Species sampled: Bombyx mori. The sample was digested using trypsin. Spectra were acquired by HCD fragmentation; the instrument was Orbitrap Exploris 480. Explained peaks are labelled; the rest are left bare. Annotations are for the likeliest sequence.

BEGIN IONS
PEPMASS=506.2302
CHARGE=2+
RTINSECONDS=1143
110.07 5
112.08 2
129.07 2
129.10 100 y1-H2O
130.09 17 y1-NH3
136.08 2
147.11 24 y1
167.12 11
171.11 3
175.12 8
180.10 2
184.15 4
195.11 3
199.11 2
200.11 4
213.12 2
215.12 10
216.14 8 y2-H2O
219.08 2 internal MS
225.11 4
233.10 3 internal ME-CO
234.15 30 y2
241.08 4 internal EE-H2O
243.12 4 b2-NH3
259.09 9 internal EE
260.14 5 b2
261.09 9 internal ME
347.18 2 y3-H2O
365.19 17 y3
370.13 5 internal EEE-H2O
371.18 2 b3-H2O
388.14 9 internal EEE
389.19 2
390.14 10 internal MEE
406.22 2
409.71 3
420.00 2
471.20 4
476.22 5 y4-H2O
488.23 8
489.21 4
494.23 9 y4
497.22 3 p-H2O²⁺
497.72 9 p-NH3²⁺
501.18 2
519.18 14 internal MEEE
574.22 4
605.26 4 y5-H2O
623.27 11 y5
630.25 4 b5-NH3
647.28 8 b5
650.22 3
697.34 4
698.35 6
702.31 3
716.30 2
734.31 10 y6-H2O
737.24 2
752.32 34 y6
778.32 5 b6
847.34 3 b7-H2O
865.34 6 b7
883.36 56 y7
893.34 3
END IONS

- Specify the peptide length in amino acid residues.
  A total of 8 residues.

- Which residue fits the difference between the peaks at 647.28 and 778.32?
  The distance between the peaks is 131.04, which fits the residue mass of methionine (M), 131.04.

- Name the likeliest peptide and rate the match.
  KMEEEMSK, probability 99%

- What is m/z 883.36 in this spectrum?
  m/z 883.36 is y7: the last 7 residues (MEEEMSK), charge 1+.

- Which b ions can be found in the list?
  b2, b5, b6 and b7.